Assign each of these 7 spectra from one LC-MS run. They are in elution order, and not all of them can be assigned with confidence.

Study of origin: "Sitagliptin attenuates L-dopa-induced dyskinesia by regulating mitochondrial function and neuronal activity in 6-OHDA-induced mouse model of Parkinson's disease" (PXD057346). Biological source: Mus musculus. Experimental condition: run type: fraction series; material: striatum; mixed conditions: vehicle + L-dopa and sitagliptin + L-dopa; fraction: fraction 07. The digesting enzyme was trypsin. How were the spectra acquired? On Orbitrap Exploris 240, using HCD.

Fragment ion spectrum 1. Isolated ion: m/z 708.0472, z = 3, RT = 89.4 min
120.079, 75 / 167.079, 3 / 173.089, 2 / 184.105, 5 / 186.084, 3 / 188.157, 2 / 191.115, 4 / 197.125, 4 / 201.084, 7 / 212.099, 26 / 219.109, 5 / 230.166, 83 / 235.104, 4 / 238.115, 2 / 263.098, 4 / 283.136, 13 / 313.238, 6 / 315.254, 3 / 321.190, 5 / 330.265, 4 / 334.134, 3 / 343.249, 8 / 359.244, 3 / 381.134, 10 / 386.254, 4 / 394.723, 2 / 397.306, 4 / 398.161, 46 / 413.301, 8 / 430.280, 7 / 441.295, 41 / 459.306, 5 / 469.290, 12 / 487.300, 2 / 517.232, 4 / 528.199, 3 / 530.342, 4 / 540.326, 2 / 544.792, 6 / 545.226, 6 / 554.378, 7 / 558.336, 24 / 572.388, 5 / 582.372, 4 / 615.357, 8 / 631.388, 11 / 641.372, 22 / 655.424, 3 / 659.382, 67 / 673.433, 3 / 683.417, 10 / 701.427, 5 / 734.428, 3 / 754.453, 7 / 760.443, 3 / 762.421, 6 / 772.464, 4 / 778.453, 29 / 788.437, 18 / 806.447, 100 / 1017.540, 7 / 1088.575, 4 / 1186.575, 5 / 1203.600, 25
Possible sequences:
#1 [TMT6plex]-LSQTFPNADFAEIT[Dehydrated]K[TMT6plex] - good, 90%
Peak annotations: 120.079 -> immonium F; 173.089 -> int. AE-CO; 184.105 -> int. PN-CO; 186.084 -> int. NA; 191.115 -> int. FA-CO; 197.125 -> int. IT[Dehydrated]; 201.084 -> int. AE; 212.099 -> int. PN; 219.109 -> int. FA; 230.166 -> cleaved tag; 235.104 -> int. DF-CO; 263.098 -> int. DF; 283.136 -> int. PNA; 315.254 -> a(1); 334.134 -> int. ADF; 343.249 -> b(1); 359.244 -> y(1)-NH3; 398.161 -> int. PNAD; 430.280 -> b(2); 441.295 -> y(2)-H2O; 459.306 -> y(2); 530.342 -> a(3); 540.326 -> b(3)-H2O; 545.226 -> int. PNADF; 554.378 -> y(3)-H2O; 558.336 -> b(3); 572.388 -> y(3); 631.388 -> a(4); 641.372 -> b(4)-H2O; 659.382 -> b(4); 683.417 -> y(4)-H2O; 701.427 -> y(4); 754.453 -> y(5)-H2O; 772.464 -> y(5); 778.453 -> a(5); 788.437 -> b(5)-H2O; 806.447 -> b(5); 1017.540 -> b(7); 1088.575 -> b(8); 1186.575 -> b(9)-NH3; 1203.600 -> b(9)

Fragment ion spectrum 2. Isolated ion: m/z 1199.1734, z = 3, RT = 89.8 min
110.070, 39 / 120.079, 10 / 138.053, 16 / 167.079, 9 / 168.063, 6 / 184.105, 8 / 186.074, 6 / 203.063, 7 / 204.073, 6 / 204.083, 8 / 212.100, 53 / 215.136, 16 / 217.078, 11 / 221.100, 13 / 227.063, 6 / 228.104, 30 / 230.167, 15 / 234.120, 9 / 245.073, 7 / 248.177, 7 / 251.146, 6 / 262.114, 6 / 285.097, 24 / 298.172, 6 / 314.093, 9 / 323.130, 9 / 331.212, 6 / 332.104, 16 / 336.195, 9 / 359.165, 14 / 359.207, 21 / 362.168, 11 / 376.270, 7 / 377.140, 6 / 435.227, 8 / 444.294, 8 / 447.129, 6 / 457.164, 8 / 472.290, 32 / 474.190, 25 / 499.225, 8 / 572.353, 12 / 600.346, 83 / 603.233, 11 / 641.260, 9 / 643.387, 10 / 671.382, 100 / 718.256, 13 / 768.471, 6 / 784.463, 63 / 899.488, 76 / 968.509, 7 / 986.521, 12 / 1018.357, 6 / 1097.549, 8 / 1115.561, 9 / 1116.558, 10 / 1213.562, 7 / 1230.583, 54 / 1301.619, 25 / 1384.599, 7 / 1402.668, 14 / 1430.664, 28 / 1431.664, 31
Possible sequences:
#1 [TMT6plex]-ELQALDSEDAEPNFDEDGQDEYNELHM[Oxidation]PV as its M+1 isotope - good, 90%
Peak annotations: 110.070 -> immonium H; 120.079 -> immonium F; 184.105 -> int. PN-CO; 203.063 -> int. DS; 212.100 -> int. PN; 215.136 -> y(2); 217.078 -> int. SE; 227.063 -> int. ED-H2O; 230.167 -> cleaved tag; 234.120 -> int. NF-CO; 245.073 -> int. ED; 251.146 -> int. LH; 262.114 -> int. NF; 285.097 -> int. HM[Oxidation]; 298.172 -> y(3)-CH4SO; 314.093 -> int. DSE-H2O; 331.212 -> a(1); 332.104 -> int. DSE; 359.165 -> int. PNF; 359.207 -> b(1); 362.168 -> y(3); 377.140 -> int. NFD; 435.227 -> y(4)-CH4SO; 444.294 -> a(2); 447.129 -> int. DSED; 472.290 -> b(2); 474.190 -> int. PNFD; 499.225 -> y(4); 572.353 -> a(3); 600.346 -> b(3); 603.233 -> int. PNFDE; 643.387 -> a(4); 671.382 -> b(4); 718.256 -> int. PNFDED; 784.463 -> b(5); 899.488 -> b(6); 968.509 -> b(7)-H2O; 986.521 -> b(7); 1097.549 -> b(8)-H2O; 1115.561 -> b(8); 1116.558 -> b(8) M+1; 1213.562 -> b(9)-NH3; 1230.583 -> b(9); 1301.619 -> b(10); 1402.668 -> a(11); 1430.664 -> b(11); 1431.664 -> b(11) M+1

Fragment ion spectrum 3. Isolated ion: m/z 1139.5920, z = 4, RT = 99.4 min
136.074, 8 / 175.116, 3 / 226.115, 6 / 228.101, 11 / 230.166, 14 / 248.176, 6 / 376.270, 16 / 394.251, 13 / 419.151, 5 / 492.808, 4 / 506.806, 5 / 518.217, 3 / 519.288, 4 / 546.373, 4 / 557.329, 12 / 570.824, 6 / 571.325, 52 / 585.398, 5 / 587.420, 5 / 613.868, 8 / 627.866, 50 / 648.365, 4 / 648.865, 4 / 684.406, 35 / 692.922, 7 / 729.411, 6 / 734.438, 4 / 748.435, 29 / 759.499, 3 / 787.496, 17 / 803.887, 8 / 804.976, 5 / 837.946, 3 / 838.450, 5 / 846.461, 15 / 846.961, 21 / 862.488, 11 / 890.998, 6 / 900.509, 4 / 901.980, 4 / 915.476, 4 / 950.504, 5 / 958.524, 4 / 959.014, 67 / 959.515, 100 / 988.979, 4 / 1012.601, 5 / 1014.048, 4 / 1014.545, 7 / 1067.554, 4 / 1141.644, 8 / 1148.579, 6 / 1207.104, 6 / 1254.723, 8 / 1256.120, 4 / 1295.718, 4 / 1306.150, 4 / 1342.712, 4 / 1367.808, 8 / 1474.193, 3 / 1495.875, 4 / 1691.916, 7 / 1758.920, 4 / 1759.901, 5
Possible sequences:
#1 [TMT6plex]-K[TMT6plex]AEPQELLQLDGYTVDYTDPQPGLEGGRAFFNAVK[TMT6plex] as its M+1 isotope - good, 95%
Peak annotations: 136.074 -> immonium Y; 226.115 -> int. PQ; 230.166 -> cleaved tag; 376.270 -> y(1); 394.251 -> b(3)++; 506.806 -> b(5)++; 546.373 -> y(3); 571.325 -> b(6)++; 587.420 -> b(1); 627.866 -> b(7)++; 648.365 -> y(10)++; 648.865 -> y(10)++ M+1; 684.406 -> b(8)++; 748.435 -> b(9)++; 759.499 -> a(3); 787.496 -> b(3); 804.976 -> b(10)++; 837.946 -> y(14)-NH3++; 838.450 -> y(14)-NH3++ M+1; 846.461 -> y(14)++; 846.961 -> y(14)++ M+1; 862.488 -> b(11)++; 890.998 -> b(12)++; 901.980 -> y(15)-NH3++; 950.504 -> y(16)-NH3++; 959.014 -> y(16)++; 959.515 -> y(16)++ M+1; 1012.601 -> b(5); 1014.048 -> b(14)-H2O++; 1014.545 -> b(14)-NH3++; 1141.644 -> b(6); 1148.579 -> y(19)++; 1254.723 -> b(7); 1295.718 -> y(10); 1306.150 -> y(22)++; 1367.808 -> b(8); 1495.875 -> b(9); 1691.916 -> y(14)

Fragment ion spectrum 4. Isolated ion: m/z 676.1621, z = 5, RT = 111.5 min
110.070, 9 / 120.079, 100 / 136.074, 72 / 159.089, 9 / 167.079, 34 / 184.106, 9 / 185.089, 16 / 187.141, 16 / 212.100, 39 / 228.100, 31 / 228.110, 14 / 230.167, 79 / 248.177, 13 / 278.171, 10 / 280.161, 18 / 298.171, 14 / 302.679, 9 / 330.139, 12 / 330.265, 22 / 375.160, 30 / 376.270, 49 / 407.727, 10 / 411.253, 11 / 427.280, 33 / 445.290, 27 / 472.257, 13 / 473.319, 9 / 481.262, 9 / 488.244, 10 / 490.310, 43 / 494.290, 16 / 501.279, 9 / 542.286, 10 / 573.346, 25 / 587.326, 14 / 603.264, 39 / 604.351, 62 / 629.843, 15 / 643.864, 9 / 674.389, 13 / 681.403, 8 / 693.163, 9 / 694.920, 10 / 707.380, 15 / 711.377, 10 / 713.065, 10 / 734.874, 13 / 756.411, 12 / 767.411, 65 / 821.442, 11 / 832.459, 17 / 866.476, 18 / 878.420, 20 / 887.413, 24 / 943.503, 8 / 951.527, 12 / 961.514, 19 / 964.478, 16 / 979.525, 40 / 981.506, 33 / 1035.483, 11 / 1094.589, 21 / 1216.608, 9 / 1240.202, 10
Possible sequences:
#1 K[TMT6plex]SQTTGFPSLITIFSAPNYLDVYNNK[TMT6plex] - good, 85%
Peak annotations: 120.079 -> immonium F; 136.074 -> immonium Y; 167.079 -> int. PS-H2O; 184.106 -> int. PN-CO; 185.089 -> int. PS; 212.100 -> int. PN; 230.167 -> cleaved tag; 278.171 -> b(3)-H2O++; 280.161 -> int. PSL-H2O; 298.171 -> int. PSL; 302.679 -> y(3)++; 330.265 -> a(1); 375.160 -> int. PNY; 376.270 -> y(1); 407.727 -> b(6)-H2O++; 411.253 -> int. PSLI; 427.280 -> b(2)-H2O; 445.290 -> b(2); 481.262 -> b(7)-H2O++; 488.244 -> int. PNYL; 490.310 -> y(2); 573.346 -> b(3); 587.326 -> y(3)-NH3; 603.264 -> int. PNYLD; 604.351 -> y(3); 629.843 -> b(10)-H2O++; 674.389 -> b(4); 734.874 -> y(10)++; 767.411 -> y(4); 832.459 -> b(6); 866.476 -> y(5); 951.527 -> a(7); 961.514 -> b(7)-H2O; 964.478 -> y(6)-NH3; 979.525 -> b(7); 981.506 -> y(6); 1094.589 -> y(7)

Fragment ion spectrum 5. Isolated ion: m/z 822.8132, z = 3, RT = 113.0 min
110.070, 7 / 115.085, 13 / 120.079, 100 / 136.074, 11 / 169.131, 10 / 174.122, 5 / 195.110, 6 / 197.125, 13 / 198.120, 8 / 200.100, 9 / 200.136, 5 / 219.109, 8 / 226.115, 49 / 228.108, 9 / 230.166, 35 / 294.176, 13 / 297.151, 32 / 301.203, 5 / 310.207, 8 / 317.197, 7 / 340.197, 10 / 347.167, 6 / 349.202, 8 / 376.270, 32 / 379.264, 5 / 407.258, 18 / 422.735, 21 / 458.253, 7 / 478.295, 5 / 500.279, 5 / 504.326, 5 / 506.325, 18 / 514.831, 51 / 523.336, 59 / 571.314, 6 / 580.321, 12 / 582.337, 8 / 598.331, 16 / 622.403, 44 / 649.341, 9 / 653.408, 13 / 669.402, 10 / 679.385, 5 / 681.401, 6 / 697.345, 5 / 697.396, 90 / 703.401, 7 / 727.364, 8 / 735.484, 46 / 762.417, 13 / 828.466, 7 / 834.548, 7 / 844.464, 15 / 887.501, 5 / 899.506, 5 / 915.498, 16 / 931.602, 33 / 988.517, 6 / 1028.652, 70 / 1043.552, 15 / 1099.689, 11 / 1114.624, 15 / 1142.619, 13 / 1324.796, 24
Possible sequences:
#1 [TMT6plex]-APP[Oxidation]SVFAQVPQAPPVLVFK[TMT6plex] - speculative, 35%
#2 [TMT6plex]-AP[Oxidation]PSVFAQVPQAPPVLVFK[TMT6plex] - speculative, 35%
The doubt is over which residue is modified.
Peak annotations (best match): 120.079 -> immonium F; 169.131 -> int. VP-CO; 195.110 -> int. PP; 197.125 -> int. VP; 198.120 -> int. PQ-CO; 200.100 -> int. AQ; 219.109 -> int. FA; 226.115 -> int. PQ; 230.166 -> cleaved tag; 294.176 -> int. PPV; 297.151 -> int. PQA; 301.203 -> b(1); 310.207 -> int. PVL; 347.167 -> int. FAQ; 376.270 -> y(1); 407.258 -> int. PPVL; 506.325 -> int. PPVLV; 514.831 -> y(7)++; 523.336 -> y(2); 580.321 -> b(4)-H2O; 598.331 -> b(4); 622.403 -> y(3); 669.402 -> a(5); 679.385 -> b(5)-H2O; 697.396 -> b(5); 735.484 -> y(4); 834.548 -> y(5); 844.464 -> b(6); 887.501 -> a(7); 915.498 -> b(7); 931.602 -> y(6); 1028.652 -> y(7); 1043.552 -> b(8); 1099.689 -> y(8); 1114.624 -> a(9); 1142.619 -> b(9); 1324.796 -> y(10)

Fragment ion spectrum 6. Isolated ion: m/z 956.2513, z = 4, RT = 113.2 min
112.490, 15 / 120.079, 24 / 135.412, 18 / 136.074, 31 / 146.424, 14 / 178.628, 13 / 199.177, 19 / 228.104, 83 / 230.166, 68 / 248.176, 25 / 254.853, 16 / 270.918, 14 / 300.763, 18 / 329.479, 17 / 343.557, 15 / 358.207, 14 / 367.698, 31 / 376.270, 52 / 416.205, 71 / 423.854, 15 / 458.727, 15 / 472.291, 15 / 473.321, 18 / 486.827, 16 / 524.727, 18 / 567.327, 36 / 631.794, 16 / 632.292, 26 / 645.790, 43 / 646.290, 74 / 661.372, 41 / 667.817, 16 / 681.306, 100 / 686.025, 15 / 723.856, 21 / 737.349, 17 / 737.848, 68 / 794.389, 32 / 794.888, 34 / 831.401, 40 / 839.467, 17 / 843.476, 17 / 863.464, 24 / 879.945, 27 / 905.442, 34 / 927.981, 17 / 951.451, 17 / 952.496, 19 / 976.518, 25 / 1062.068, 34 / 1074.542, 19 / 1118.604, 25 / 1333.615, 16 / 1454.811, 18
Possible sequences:
#1 [TMT6plex]-DRQSN[Deamidated]GC[Carbamidomethyl]IEALLLGIYNLEIADK[TMT6plex]DGNNK[TMT6plex] - good, 90%
Peak annotations: 136.074 -> immonium Y; 230.166 -> cleaved tag; 376.270 -> y(1); 416.205 -> b(5)++; 524.727 -> b(7)++; 567.327 -> y(6)++; 645.790 -> b(9)++; 661.372 -> y(4); 681.306 -> b(10)++; 737.848 -> b(11)++; 794.389 -> b(12)++; 794.888 -> b(12)++ M+1; 831.401 -> b(5); 976.518 -> y(13)++; 1074.542 -> b(17)++

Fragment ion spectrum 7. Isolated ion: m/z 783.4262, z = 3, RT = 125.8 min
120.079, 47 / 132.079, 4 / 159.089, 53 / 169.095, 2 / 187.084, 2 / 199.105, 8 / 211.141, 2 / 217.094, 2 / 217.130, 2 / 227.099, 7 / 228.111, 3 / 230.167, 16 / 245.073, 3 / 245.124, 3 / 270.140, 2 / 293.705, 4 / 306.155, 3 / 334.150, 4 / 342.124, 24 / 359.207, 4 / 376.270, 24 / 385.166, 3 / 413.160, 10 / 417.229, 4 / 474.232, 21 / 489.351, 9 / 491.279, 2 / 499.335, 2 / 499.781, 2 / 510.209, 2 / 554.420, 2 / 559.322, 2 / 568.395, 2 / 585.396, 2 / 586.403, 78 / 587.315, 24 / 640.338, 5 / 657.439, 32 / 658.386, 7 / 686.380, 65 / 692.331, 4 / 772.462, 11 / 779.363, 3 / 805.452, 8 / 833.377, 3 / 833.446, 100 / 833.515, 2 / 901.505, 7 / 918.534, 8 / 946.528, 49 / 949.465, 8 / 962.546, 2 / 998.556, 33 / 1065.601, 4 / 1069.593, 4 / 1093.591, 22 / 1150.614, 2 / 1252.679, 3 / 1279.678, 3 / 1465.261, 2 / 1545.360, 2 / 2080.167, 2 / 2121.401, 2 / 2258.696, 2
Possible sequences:
#1 [TMT6plex]-EDLVFIFWAPEN[Deamidated]APLK[TMT6plex] - firm, 99%
Peak annotations: 120.079 -> immonium F; 159.089 -> immonium W; 169.095 -> int. AP; 199.105 -> int. PE-CO; 211.141 -> int. PL; 227.099 -> int. PE; 230.167 -> cleaved tag; 245.073 -> int. EN[Deamidated]; 293.705 -> y(3)++; 306.155 -> int. FW-CO; 334.150 -> int. FW; 342.124 -> int. PEN[Deamidated]; 359.207 -> b(1); 376.270 -> y(1); 413.160 -> int. APEN[Deamidated]; 474.232 -> b(2); 489.351 -> y(2); 499.781 -> y(7)++; 510.209 -> int. PEN[Deamidated]AP; 559.322 -> a(3); 568.395 -> y(3)-H2O; 586.403 -> y(3); 587.315 -> b(3); 657.439 -> y(4); 658.386 -> a(4); 686.380 -> b(4); 772.462 -> y(5); 805.452 -> a(5); 833.446 -> b(5); 901.505 -> y(6); 918.534 -> a(6); 946.528 -> b(6); 998.556 -> y(7); 1065.601 -> a(7); 1069.593 -> y(8); 1093.591 -> b(7); 1279.678 -> b(8)